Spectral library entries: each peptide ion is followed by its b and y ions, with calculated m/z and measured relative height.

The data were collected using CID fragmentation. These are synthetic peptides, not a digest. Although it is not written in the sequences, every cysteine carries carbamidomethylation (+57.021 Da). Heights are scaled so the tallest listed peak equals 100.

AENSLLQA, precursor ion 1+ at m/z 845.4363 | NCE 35
315.130	10	b3+
331.198	5	y3+
402.162	3	b4+
444.282	4	y4+
515.246	36	b5+
628.330	95	b6+
645.357	13	y6+
756.389	100	b7+

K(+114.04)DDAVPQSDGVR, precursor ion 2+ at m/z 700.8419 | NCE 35
331.209	5	y3+
358.172	5	b2+
473.199	3	b3+
522.259	1	y10++
533.268	3	y5+
535.741	1	b9++
544.236	4	b4+
579.773	1	y11++
613.786	2	b11++
643.305	75	b5+
661.326	7	y6+
740.357	1	b6+
758.379	100	y7+
857.448	6	y8+
868.416	2	b7+
928.485	4	y9+
955.448	1	b8+
1043.512	6	y10+
1070.475	4	b9+
1226.565	1	b11+

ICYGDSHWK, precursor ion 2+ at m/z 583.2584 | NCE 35
274.122	25	b2+
333.192	10	y2+
437.185	5	b3+
446.701	2	y7++
470.251	2	y3+
526.716	31	y8++
557.283	10	y4+
609.234	4	b5+
672.310	3	y5+
729.331	27	y6+
833.325	10	b7+
892.395	100	y7+
1019.404	5	b8+
1052.425	7	y8+

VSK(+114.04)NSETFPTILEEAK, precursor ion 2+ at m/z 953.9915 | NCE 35
347.193	3	y3+
429.246	6	b3+
476.235	9	y4+
543.289	5	b4+
589.319	26	y5+
630.321	3	b5+
659.836	2	b11++
702.403	7	y6+
759.363	11	b6+
803.451	7	y7+
860.411	9	b7+
860.941	31	y14++
880.939	2	b15++
900.504	100	y8+
904.457	12	y15++
1007.479	32	b8+
1047.572	42	y9+
1104.532	1	b9+
1148.620	41	y10+
1205.580	2	b10+
1277.662	19	y11+
1318.664	14	b11+
1364.694	24	y12+
1431.748	6	b12+
1478.737	23	y13+
1560.790	4	b13+
1689.833	4	b14+
1760.870	2	b15+